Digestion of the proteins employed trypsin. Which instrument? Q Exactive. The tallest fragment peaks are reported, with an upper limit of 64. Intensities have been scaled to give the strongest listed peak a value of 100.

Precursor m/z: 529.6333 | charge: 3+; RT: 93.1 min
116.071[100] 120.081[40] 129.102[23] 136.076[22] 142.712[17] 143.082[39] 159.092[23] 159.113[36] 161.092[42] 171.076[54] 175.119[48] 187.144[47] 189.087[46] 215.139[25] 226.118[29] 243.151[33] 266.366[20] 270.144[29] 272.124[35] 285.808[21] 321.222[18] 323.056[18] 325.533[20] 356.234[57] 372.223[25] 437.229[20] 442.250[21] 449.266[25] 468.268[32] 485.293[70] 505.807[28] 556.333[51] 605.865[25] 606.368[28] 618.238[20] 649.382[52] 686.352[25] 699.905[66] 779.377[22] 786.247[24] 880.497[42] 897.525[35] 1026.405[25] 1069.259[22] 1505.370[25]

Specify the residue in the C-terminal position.
Arginine, symbol R.

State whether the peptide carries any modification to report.
No, none.

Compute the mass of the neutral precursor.
1585.878 Da, found by subtracting 1.00728 from the m/z and multiplying the difference by 3.

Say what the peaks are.
175.119 y1
485.293 y4
243.151 y4^2+
356.234 y6^2+
897.525 y8
449.266 y8^2+
505.807 y9^2+
556.333 y10^2+
605.865 y11^2+
649.382 y12^2+
699.905 y13^2+
189.087 b2
468.268 y4-NH3
880.497 y8-NH3
171.076 b2-H2O
272.124 b3-H2O
161.092 a2
187.144 int TI-CO
215.139 int TI
606.368 y11^2+ M+1

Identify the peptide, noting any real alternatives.
STTSVTIADLLPGRR - 0.99